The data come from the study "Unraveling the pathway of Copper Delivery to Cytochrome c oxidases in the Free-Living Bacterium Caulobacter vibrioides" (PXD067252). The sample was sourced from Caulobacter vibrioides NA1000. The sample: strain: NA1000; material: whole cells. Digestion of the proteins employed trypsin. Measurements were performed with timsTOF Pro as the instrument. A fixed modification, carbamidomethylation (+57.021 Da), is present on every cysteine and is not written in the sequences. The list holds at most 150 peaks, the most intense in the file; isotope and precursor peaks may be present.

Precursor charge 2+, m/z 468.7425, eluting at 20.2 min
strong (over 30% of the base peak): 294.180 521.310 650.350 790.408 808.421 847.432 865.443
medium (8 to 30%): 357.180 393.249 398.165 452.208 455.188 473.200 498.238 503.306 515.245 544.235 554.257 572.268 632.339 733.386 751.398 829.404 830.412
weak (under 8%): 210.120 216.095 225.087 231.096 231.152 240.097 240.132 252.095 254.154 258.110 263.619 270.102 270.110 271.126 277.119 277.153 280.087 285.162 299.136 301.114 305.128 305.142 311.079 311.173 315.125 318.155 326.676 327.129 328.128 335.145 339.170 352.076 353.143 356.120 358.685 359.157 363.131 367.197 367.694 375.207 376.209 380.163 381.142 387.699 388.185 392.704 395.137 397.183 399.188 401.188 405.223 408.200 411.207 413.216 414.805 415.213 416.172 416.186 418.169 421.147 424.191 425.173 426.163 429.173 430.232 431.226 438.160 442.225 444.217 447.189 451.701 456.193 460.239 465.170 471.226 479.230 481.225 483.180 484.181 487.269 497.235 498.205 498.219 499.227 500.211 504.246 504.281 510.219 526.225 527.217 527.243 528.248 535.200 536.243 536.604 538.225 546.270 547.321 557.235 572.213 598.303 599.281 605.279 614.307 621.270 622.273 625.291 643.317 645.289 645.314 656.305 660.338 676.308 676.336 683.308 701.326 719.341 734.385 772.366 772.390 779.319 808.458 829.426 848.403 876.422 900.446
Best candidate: AGGTEQVFK
Conf.: very strong
Other contenders: nothing close
PTMs: none
Monoisotopic mass: 935.4712 Da
Precursor mass error: -0.9 ppm
Explained intensity: 57%
Bond coverage: 7 of 8
Source protein: Acylamino-acid-releasing enzyme (CCNA_02065, A0A0H3C9P9)
Position in protein: 118-126
Organism: Caulobacter vibrioides
Residues the ladder does not order: F8-K9
Annotation: 865.443 [y8] | 650.350 [y5] | 808.421 [y7] | 847.432 [y8-H2O] | 790.408 [y7-H2O] | 521.310 [y4] | 294.180 [y2] | 393.249 [y3] | 751.398 [y6] | 632.339 [y5-H2O] | 398.165 [b5-H2O] | 733.386 [y6-H2O] | 544.235 [b6] | 359.157 [int. TEQ] | 625.291 [b7-H2O] | 504.281 [y4-NH3] | 258.110 [int. EQ] | 240.097 [int. EQ-H2O] | 734.385 [y6-H2O isotope] | 416.172 [b5] | 376.209 [y6^2] | 772.366 [b8-H2O] | 527.217 [b6-NH3] | 231.096 [int. TE] | 277.153 [y2-NH3] | 367.197 [y6-H2O^2] | 388.185 [a5] | 526.225 [b6-H2O] | 848.403 [y8-NH3] | 216.095 [int. GGT] | 504.246 [int. EQVF] | 367.694 [y6-NH3^2]